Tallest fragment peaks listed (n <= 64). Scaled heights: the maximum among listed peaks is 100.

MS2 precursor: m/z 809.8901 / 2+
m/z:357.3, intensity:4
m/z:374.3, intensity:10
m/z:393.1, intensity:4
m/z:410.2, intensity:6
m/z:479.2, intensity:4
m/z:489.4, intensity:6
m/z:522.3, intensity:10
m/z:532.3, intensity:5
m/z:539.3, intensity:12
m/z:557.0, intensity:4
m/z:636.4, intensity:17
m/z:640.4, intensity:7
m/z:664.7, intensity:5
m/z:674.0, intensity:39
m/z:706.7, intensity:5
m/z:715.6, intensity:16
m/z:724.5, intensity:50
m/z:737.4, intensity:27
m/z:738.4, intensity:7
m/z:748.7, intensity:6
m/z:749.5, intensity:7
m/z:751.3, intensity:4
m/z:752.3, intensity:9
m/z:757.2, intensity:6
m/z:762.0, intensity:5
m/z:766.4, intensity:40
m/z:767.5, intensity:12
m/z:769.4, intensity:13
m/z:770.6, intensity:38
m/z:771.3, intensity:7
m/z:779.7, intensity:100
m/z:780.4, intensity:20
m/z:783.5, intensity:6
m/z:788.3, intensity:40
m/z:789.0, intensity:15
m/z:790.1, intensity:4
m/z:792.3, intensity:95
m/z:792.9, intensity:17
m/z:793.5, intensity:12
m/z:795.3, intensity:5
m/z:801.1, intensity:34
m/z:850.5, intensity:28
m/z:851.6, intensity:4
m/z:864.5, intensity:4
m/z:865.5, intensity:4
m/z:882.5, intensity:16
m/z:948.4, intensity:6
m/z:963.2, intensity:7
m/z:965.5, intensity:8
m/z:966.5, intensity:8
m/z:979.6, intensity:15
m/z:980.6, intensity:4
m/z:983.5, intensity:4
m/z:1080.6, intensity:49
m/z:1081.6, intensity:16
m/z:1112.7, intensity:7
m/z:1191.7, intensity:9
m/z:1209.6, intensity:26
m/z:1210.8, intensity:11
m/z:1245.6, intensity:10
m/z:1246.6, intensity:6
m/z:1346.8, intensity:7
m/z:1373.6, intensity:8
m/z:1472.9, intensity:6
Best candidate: (+43.01)-QTHETELTFDQVK
Probability: 0.70
Other contenders: none close
Peak assignments: {"y12²⁺": 724.5, "y9": 1080.6, "y11²⁺": 674.0, "p-H2O²⁺": 801.1, "y7": 850.5, "y6": 737.4, "y10": 1209.6, "y5": 636.4, "y9+i": 1081.6, "b7": 882.5, "y12-H2O²⁺": 715.6, "y8": 979.6, "b6": 769.4, "b4": 539.3, "y10+i": 1210.8, "y3": 374.3, "b4-NH3": 522.3, "b10": 1245.6, "y10-H2O": 1191.7, "b6-NH3": 752.3, "b11": 1373.6, "b8-NH3": 966.5, "b8-H2O": 965.5, "b5": 640.4, "b9-H2O": 1112.7, "y11": 1346.8, "y6+i": 738.4, "b10+i": 1246.6, "y4": 489.4, "b3": 410.2, "y8+i": 980.6, "y3-NH3": 357.3, "b8": 983.5, "b7-NH3": 865.5, "b3-NH3": 393.1, "b6-H2O": 751.3, "b7-H2O": 864.5, "y7+i": 851.6}

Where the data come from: Sample source (organism): Bacillus subtilis subsp. subtilis str. 168. Recorded for this sample: strain: 168 trp+; material: cells; extract: Lys-C digest; method: LTQ Orbitrap Elite, CID. Method used for fragmentation: CID. Fragments were measured at unit resolution, so match them within 0.5 m/z.